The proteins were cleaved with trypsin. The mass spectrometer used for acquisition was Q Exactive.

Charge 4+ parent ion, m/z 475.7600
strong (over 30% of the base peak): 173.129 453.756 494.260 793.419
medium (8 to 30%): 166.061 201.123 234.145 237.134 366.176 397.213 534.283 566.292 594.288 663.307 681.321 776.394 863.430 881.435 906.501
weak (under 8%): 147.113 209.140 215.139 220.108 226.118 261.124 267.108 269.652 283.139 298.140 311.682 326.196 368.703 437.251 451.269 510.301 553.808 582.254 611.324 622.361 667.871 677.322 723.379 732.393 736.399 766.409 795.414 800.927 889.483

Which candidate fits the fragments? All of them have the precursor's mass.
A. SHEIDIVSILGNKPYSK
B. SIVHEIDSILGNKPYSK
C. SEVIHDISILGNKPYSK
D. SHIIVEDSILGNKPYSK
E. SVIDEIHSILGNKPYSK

Result: B, SIVHEIDSILGNKPYSK.

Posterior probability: 0.99
What each peak is: 147.113 [y1]; 173.129 [a2]; 201.123 [b2]; 209.140 [int. VH-CO]; 234.145 [y2]; 237.134 [int. VH]; 261.124 [int. PY]; 267.108 [int. HE]; 311.682 [y5^2+]; 366.176 [int. VHE]; 368.703 [y6^2+]; 397.213 [y3]; 437.251 [b4]; 453.756 [y8^2+]; 494.260 [y4]; 510.301 [y9^2+]; 534.283 [y14^3+]; 553.808 [y10^2+]; 566.292 [b5]; 611.324 [y11^2+]; 622.361 [y5]; 667.871 [y12^2+]; 723.379 [y13-H2O^2+]; 732.393 [y13^2+]; 736.399 [y6]; 776.394 [b7-H2O]; 793.419 [y7]; 800.927 [y14^2+]; 863.430 [b8-H2O]; 881.435 [b8]; 889.483 [y8-NH3]; 906.501 [y8]